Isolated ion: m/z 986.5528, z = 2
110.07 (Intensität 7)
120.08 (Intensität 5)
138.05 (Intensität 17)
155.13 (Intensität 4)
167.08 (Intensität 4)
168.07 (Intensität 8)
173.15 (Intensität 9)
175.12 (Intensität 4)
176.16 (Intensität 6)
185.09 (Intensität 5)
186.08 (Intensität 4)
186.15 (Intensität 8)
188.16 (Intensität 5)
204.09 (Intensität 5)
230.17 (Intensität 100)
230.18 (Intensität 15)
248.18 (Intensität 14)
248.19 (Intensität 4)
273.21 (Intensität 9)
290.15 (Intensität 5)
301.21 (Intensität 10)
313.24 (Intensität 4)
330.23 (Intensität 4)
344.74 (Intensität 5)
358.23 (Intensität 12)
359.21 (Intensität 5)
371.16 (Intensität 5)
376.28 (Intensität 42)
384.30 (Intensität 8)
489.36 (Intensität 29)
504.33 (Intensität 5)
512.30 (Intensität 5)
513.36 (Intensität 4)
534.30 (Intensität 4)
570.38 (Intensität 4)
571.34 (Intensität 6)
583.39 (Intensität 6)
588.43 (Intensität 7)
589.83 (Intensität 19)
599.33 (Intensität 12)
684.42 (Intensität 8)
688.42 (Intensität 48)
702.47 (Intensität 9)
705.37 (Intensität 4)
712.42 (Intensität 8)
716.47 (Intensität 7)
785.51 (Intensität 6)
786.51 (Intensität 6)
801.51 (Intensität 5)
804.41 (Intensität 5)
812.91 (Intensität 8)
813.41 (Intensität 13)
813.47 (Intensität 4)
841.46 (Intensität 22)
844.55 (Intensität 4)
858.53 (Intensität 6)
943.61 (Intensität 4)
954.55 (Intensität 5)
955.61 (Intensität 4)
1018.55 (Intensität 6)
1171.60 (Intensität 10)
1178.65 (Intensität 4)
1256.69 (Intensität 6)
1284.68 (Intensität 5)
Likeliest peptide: (tmt)-AGPGSLELC(cam)GLPSQK(tmt) 99%
Chemical formula: C80[13C]8H148N20[15N]2O26S | Calculated monoisotopic mass: 1971.0865 Da | Bond coverage: 12 of 14 | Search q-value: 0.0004 | From protein: Ribosomal RNA processing protein 1 homolog B (RRP1B, Q14684) | Protein positions: 575-589 | Stretches of unproven order: P3-G4, P12-S13
Fragment assignments: 376.28 (y1) | 504.33 (y2) | 688.42 (y4) | 801.51 (y5) | 858.53 (y6) | 1018.55 (y7) | 301.21 (b1) | 358.23 (b2) | 512.30 (b4) | 599.33 (b5) | 712.42 (b6) | 841.46 (b7) | 954.55 (b8) | 1171.60 (b10) | 1284.68 (b11) | 273.21 (a1) | 330.23 (a2) | 571.34 (a5) | 684.42 (a6) | 813.47 (a7) | 1256.69 (a11) | 230.17 (tag ion)

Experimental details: Material from Homo sapiens was analysed. The sample: run type: fraction series; material: cells; fraction: 5. Proteolysis: trypsin. Fragmentation was carried out by HCD, with Q Exactive HF as the instrument.